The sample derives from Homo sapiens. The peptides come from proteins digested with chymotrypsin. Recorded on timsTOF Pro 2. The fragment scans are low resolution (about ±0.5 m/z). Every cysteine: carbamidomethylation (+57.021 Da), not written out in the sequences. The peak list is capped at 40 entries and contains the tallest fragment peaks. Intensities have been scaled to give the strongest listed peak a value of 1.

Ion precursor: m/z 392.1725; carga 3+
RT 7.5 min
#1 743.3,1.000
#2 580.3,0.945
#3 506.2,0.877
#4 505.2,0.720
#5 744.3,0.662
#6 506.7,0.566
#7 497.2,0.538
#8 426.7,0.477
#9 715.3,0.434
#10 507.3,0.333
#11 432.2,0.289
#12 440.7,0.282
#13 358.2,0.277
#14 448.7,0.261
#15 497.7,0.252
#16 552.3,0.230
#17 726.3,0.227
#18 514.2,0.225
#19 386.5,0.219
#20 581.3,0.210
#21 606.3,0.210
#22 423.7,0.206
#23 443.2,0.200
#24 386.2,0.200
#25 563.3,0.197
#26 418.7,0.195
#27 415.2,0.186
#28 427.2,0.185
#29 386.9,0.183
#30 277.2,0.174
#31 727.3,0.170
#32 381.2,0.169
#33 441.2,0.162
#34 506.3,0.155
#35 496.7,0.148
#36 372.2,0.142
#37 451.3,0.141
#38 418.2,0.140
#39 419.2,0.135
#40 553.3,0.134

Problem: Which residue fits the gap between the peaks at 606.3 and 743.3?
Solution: Gap: 137.0 | Match: histidine (H) | Residue mass: 137.1

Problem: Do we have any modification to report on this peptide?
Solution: Modifications to report: none.

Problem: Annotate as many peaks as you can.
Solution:
- b6, 743.3
- y8^2, 506.2
- b8^2, 505.2
- y3, 432.2
- b7^2, 440.7
- y7^2, 448.7
- p-18^3, 386.5
- b5, 606.3
- y2-18, 277.2
- b6^2, 372.2
- b3-17, 418.2

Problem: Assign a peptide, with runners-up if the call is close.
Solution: YDRGNHHEF
Posterior probability: 99%
Runners-up: none

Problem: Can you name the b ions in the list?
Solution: b5, b6, b7 and b8.

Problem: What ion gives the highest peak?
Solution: m/z 743.3 is b6: the first 6 residues (YDRGNH), charge 1+.

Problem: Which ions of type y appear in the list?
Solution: y3, y7 and y8.